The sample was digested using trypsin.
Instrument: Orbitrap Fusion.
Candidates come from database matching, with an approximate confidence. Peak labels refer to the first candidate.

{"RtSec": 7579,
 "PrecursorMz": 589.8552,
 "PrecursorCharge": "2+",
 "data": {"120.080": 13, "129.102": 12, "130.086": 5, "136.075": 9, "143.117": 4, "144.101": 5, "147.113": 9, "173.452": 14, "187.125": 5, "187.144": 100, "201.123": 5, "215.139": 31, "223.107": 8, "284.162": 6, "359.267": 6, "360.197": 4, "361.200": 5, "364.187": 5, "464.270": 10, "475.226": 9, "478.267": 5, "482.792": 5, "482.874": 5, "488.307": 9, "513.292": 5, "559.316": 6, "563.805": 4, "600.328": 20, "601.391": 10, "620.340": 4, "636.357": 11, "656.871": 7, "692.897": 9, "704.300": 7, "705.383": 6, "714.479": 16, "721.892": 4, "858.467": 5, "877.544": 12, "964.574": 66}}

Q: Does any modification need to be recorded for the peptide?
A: No modifications to list.

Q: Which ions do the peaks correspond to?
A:
y1-18	129.10
y1-17	130.09
imm. Y	136.08
y1	147.11
a2	187.14
LS internal	201.12
b2	215.14
b3-18	284.16
y3	359.27
LSY internal	364.19
y8^2+	482.79
y4	488.31
y5	601.39
y6	714.48
y7	877.54
y8	964.57

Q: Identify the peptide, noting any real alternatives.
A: TLSYLIEVLK (firm, 99%)

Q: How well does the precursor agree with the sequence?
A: The calculated m/z equals 589.8552; accordingly, the error equals 0.0 ppm.